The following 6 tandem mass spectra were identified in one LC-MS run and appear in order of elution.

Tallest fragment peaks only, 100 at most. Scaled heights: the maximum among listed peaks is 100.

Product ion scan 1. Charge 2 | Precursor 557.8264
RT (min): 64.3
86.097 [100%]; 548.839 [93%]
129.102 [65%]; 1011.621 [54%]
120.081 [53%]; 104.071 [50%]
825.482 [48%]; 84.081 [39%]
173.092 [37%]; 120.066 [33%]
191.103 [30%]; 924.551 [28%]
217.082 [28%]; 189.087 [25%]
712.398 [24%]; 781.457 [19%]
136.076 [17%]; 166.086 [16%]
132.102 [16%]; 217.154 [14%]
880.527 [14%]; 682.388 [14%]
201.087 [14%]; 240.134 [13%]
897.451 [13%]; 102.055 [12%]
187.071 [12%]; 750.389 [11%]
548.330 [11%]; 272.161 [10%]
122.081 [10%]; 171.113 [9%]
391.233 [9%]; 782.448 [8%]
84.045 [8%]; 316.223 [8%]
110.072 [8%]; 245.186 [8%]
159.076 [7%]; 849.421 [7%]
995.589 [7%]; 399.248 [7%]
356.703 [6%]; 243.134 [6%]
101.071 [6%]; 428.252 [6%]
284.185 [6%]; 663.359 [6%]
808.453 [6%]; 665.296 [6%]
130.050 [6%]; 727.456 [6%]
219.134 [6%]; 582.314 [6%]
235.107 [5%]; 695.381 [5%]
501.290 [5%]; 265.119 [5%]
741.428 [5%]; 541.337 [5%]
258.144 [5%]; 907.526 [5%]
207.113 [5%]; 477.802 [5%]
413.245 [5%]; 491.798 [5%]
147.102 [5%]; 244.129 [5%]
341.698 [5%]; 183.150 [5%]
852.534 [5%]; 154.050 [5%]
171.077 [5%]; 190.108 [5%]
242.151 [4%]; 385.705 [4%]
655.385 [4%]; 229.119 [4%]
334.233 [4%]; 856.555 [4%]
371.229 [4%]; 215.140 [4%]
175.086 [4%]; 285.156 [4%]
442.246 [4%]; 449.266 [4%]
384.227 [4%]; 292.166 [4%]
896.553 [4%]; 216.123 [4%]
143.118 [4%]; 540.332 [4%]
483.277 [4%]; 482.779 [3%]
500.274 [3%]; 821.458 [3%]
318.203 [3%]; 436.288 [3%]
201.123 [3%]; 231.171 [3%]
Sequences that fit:
#1 KEAVLNGLVAT (confidence 99%)
Formula: C49H87N13O16
Calculated monoisotopic mass: 1113.6394 Da
Precursor error: -1.0 ppm
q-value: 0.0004
Assigned peaks: 120.066 (y1), 191.103 (y2), 258.144 (b2), 428.252 (b4), 541.337 (b5), 712.398 (b7), 356.703 (b7^2+), 825.482 (b8), 413.245 (b8^2+), 924.551 (b9), 995.589 (b10), 102.055 (y1-H2O), 173.092 (y2-H2O), 272.161 (y3-H2O), 240.134 (b2-H2O), 808.453 (b8-NH3), 907.526 (b9-NH3), 896.553 (a9), 285.156 (int. LNG), 384.227 (int. VLNG), 84.045 (E-H2O immonium), 84.081 (K-NH3 immonium), 86.097 (L/I immonium)

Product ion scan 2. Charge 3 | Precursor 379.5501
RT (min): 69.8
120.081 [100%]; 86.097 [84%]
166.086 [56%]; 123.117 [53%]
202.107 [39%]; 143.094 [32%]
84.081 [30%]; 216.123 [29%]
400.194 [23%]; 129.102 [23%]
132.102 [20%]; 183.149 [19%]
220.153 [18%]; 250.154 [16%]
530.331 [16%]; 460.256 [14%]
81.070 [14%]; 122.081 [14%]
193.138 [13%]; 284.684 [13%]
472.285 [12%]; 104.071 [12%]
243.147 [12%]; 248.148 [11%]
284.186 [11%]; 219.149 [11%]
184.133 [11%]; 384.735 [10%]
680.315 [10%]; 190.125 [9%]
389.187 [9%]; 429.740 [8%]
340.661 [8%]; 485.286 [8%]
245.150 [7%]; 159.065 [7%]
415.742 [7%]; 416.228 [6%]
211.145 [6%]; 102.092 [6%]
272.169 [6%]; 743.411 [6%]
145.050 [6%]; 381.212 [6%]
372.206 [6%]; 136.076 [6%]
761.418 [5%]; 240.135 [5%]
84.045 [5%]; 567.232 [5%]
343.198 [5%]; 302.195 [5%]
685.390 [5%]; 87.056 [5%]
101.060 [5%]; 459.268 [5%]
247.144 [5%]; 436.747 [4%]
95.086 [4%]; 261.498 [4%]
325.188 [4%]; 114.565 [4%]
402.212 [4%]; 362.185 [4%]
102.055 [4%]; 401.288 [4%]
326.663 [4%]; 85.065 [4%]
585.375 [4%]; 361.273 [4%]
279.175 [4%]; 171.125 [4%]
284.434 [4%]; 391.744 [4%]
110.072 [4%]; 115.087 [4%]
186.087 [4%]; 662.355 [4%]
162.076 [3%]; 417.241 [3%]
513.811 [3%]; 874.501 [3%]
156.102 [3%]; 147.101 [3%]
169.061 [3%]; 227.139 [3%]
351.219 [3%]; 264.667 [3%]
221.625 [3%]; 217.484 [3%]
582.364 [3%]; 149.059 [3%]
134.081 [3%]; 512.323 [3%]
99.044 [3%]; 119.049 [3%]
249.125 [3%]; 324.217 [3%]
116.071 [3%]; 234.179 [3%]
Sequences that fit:
#1 KEFEKVPLF (confidence 99%)
Formula: C56H85N11O14
Calculated monoisotopic mass: 1135.6277 Da
Precursor error: +0.6 ppm
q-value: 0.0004
Assigned peaks: 166.086 (y1), 279.175 (y2), 302.195 (y5^2+), 662.355 (b5), 761.418 (b6), 381.212 (b6^2+), 429.740 (b7^2+), 240.135 (b2-H2O), 743.411 (b6-H2O), 372.206 (b6-H2O^2+), 84.045 (E-H2O immonium), 84.081 (K-NH3 immonium), 86.097 (L/I immonium), 102.055 (E immonium), 120.081 (F immonium)

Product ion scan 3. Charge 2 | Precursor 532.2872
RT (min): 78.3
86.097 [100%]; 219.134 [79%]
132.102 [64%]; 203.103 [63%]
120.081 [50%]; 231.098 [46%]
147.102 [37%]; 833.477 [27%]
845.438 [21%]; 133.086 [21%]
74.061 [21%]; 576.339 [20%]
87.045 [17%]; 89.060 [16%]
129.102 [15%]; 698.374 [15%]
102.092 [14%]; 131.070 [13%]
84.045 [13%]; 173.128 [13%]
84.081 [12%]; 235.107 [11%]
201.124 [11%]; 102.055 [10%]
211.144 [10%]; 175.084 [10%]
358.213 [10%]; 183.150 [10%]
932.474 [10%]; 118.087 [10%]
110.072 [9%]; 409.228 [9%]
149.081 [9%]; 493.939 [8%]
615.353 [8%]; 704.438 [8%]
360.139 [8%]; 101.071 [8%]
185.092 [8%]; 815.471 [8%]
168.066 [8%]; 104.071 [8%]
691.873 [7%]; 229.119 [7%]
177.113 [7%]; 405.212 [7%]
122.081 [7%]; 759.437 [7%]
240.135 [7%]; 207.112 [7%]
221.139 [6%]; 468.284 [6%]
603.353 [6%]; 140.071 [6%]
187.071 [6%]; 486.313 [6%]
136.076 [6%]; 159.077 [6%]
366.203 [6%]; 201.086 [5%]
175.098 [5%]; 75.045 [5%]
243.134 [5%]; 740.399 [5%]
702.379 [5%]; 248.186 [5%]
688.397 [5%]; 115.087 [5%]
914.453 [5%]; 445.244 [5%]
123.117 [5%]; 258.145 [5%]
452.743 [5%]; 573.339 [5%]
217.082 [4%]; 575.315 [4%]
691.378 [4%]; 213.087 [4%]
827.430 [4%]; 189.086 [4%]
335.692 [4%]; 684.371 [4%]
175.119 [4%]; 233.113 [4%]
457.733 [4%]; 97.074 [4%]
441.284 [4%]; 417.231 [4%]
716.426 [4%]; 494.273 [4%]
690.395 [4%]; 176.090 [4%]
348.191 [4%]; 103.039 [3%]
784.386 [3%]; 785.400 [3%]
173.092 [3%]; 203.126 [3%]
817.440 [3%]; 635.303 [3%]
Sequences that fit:
#1 TEEKPIFSL (confidence 99%)
Formula: C49H78N10O16
Calculated monoisotopic mass: 1062.5597 Da
Precursor error: +0.1 ppm
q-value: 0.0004
Assigned peaks: 132.102 (y1), 219.134 (y2), 366.203 (y3), 576.339 (y5), 704.438 (y6), 833.477 (y7), 231.098 (b2), 360.139 (b3), 698.374 (b6), 845.438 (b7), 932.474 (b8), 201.124 (y2-H2O), 348.191 (y3-H2O), 815.471 (y7-H2O), 213.087 (b2-H2O), 827.430 (b7-H2O), 457.733 (b8-H2O^2+), 74.061 (a1), 203.103 (a2), 817.440 (a7), 183.150 (int. PI-CO), 207.112 (int. FS-CO), 211.144 (int. PI), 235.107 (int. FS), 240.135 (int. EK-H2O), 258.145 (int. EK), 358.213 (int. PIF), 445.244 (int. PIFS), 468.284 (int. EKPI), 84.045 (E-H2O immonium), 84.081 (K-NH3 immonium), 86.097 (L/I immonium), 102.055 (E immonium), 120.081 (F immonium)

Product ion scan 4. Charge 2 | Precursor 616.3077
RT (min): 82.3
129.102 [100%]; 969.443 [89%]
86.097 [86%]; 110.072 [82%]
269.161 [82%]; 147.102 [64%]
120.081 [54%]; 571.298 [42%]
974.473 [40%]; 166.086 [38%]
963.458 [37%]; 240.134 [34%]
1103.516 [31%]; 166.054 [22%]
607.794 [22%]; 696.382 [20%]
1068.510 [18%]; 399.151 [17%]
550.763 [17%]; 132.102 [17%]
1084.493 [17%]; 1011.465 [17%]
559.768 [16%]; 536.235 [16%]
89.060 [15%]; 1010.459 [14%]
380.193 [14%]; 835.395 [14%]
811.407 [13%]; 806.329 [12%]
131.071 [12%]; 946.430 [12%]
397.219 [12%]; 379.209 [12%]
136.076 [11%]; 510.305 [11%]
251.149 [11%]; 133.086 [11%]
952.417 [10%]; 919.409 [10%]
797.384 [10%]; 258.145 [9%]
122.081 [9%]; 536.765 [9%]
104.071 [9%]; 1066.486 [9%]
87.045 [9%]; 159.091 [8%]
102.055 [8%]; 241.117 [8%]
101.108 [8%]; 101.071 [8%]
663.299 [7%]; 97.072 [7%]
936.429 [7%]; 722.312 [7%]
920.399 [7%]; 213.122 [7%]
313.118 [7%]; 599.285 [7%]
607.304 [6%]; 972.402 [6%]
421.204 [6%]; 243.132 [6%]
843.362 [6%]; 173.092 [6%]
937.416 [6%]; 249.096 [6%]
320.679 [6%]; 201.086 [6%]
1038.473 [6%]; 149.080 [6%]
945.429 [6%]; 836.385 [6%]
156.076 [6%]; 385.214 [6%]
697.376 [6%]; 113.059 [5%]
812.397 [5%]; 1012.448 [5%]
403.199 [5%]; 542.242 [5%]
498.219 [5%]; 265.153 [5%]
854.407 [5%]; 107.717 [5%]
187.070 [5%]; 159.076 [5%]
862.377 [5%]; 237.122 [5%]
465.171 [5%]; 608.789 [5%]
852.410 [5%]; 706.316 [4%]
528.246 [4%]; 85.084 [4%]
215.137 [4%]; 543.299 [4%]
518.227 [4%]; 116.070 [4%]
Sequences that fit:
#1 KEYDWLQHL (confidence 99%)
Formula: C58H82N14O16
Calculated monoisotopic mass: 1230.6033 Da
Precursor error: -2.0 ppm
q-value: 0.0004
Assigned peaks: 132.102 (y1), 269.161 (y2), 397.219 (y3), 510.305 (y4), 696.382 (y5), 811.407 (y6), 974.473 (y7), 1103.516 (y8), 258.145 (b2), 421.204 (b3), 536.235 (b4), 722.312 (b5), 835.395 (b6), 963.458 (b7), 550.763 (b8^2+), 251.149 (y2-H2O), 379.209 (y3-H2O), 380.193 (y3-NH3), 240.134 (b2-H2O), 241.117 (b2-NH3), 403.199 (b3-H2O), 518.227 (b4-H2O), 946.430 (b7-NH3), 542.242 (b8-NH3^2+), 101.108 (a1), 607.304 (p-H2O^2+), 607.794 (p-NH3^2+), 86.097 (L/I immonium), 101.071 (Q immonium), 102.055 (E immonium), 110.072 (H immonium), 136.076 (Y immonium), 159.091 (W immonium)
Another precursor seems to contribute: REVWPEGDVF [z=2] - 166.086 (y1), 265.153 (y2), 571.298 (b4), 663.299 (y6), 969.443 (b8), 1068.510 (b9)

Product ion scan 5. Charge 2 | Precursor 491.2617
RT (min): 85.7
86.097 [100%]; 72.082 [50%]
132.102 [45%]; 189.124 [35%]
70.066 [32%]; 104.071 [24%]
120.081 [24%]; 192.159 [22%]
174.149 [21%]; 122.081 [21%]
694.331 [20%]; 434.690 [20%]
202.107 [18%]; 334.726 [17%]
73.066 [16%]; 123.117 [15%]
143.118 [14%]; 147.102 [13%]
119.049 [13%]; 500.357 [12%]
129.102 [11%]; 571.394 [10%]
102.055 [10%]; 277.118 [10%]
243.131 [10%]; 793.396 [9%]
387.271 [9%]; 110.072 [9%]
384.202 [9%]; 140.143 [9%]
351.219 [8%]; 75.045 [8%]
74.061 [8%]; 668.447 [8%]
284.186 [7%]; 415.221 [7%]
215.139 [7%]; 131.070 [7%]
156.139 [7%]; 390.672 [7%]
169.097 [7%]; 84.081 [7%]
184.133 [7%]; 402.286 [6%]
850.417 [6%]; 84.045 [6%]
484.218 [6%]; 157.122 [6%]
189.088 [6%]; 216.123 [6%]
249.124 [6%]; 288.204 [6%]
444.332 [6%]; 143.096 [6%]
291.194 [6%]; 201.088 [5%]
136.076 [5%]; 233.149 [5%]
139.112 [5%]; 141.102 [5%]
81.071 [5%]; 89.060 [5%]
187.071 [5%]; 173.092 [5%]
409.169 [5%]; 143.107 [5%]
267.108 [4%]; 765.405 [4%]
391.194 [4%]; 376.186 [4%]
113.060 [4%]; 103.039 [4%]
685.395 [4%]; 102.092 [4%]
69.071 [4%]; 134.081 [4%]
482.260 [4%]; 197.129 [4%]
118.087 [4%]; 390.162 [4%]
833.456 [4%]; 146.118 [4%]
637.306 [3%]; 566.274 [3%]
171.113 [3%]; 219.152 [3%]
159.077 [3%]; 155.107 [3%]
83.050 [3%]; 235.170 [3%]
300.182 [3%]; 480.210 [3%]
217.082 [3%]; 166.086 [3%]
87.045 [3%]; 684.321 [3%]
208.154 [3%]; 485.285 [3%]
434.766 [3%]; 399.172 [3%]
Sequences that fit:
#1 HEWLAGVGL (confidence 99%)
Formula: C46H68N12O12
Calculated monoisotopic mass: 980.5080 Da
Precursor error: +0.9 ppm
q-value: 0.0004
Assigned peaks: 132.102 (y1), 189.124 (y2), 267.108 (b2), 566.274 (b4), 637.306 (b5), 694.331 (b6), 793.396 (b7), 850.417 (b8), 171.113 (y2-H2O), 765.405 (a7), 482.260 (p-H2O^2+), 72.082 (V immonium), 84.045 (E-H2O immonium), 86.097 (L/I immonium), 102.055 (E immonium), 110.072 (H immonium)

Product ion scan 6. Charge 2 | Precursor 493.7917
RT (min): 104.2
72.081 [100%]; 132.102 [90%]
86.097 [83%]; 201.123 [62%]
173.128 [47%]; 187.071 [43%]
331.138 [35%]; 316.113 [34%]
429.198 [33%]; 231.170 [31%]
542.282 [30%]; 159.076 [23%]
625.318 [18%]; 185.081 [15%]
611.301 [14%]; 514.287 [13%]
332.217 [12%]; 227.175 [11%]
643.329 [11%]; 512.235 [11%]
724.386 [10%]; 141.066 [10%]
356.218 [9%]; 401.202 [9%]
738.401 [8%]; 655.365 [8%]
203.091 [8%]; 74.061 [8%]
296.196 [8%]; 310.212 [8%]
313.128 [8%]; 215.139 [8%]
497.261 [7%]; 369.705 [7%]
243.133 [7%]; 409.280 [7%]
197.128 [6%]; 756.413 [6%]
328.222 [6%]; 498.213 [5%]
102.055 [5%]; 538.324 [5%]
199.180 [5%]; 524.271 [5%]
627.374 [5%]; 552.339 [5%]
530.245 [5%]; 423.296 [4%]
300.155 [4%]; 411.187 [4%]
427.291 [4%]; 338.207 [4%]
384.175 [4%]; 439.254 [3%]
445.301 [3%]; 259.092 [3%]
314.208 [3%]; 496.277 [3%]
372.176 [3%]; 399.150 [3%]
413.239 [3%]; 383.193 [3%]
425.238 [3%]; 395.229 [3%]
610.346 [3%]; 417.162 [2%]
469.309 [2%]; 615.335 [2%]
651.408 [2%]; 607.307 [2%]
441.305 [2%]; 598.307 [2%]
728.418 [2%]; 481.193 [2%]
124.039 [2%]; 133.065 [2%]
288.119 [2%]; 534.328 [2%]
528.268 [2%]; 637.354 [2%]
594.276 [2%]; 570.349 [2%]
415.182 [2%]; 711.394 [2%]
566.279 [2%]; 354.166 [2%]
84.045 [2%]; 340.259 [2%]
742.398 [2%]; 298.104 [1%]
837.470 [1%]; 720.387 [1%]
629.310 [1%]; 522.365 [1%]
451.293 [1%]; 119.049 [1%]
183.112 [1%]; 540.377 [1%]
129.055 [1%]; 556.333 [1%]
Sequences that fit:
#1 GEEILITVL (confidence 99%)
Formula: C45H79N9O15
Calculated monoisotopic mass: 985.5696 Da
Precursor error: -0.7 ppm
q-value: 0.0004
Assigned peaks: 132.102 (y1), 231.170 (y2), 332.217 (y3), 445.301 (y4), 187.071 (b2), 316.113 (b3), 429.198 (b4), 542.282 (b5), 655.365 (b6), 756.413 (b7), 314.208 (y3-H2O), 427.291 (y4-H2O), 540.377 (y5-H2O), 298.104 (b3-H2O), 411.187 (b4-H2O), 524.271 (b5-H2O), 637.354 (b6-H2O), 738.401 (b7-H2O), 837.470 (b8-H2O), 159.076 (a2), 288.119 (a3), 401.202 (a4), 514.287 (a5), 627.374 (a6), 728.418 (a7), 173.128 (int. TV-CO), 183.112 (int. TV-H2O), 197.128 (int. IT-H2O), 199.180 (int. IL-CO), 201.123 (int. TV), 215.139 (int. IT), 227.175 (int. IL), 243.133 (int. EI), 259.092 (int. EE), 310.212 (int. LIT-H2O), 328.222 (int. LIT), 338.207 (int. EIL-H2O), 340.259 (int. ILI), 354.166 (int. EEI-H2O), 356.218 (int. EIL), 372.176 (int. EEI), 441.305 (int. ILIT), 72.081 (V immonium), 74.061 (T immonium), 84.045 (E-H2O immonium), 86.097 (L/I immonium), 102.055 (E immonium)

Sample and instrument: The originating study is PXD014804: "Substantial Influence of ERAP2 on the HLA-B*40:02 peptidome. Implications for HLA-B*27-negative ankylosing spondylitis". Taxonomy: Homo sapiens. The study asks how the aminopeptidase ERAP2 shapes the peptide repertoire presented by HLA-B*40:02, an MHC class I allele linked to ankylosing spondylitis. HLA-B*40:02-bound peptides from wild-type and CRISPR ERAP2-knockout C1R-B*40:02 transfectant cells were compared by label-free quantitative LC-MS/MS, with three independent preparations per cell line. The sample: strain: HMy2.C1R transfected with HLA-B*40:02; material: B lymphoblastoid cells; extract: HLA class I-bound peptides (W6/32 immunoaffinity, acid elution). Enzyme field: none; sample not digested. Acquisition details: instrument Q Exactive, fragmentation HCD.